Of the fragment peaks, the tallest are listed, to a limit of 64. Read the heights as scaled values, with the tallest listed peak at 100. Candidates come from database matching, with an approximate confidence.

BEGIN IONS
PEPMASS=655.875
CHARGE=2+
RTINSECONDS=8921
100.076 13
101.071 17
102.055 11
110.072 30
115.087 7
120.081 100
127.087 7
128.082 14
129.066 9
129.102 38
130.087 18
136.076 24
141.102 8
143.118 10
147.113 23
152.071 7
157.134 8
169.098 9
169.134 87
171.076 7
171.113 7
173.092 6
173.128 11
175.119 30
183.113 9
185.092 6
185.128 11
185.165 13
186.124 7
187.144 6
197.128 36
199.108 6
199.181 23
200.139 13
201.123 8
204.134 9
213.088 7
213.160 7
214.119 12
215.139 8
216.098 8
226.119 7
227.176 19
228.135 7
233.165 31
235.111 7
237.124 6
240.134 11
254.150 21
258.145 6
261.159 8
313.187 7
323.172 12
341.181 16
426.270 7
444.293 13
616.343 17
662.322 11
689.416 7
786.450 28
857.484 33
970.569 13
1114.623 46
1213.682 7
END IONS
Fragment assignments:
175.119	y1
444.293	y4
616.343	y6
786.450	y8
857.484	y9
970.569	y10
1114.623	y12
1213.682	y13
197.128	b2
254.150	b3
341.181	b4
323.172	b4-H2O
169.134	a2
313.187	a4
228.135	int. GIG
240.134	int. GSL-H2O
258.145	int. GSL
Assignment: PVGSLAGIGDVLGR [99%]
Molecular formula: C57H99N17O18; Intensity explained: 38%; Cleavages seen: 9 of 13; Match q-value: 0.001; From protein: Barrier-to-autointegration factor (BANF1, A0A674GP31); Residues: 20-33; Taxon: Taeniopygia guttata; Observed mass: 1309.735 Da; Order not shown by the fragments: G7-I8, G9-D10, V11-G13

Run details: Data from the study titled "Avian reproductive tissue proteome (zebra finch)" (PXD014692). Origin (species): Taeniopygia guttata. Experimental condition: run type: fraction series; extract: RIPA buffer protein extract, SDS-PAGE in-gel tryptic digest. Proteins were subjected to digestion with trypsin. Instrument: Q Exactive; fragmentation: HCD.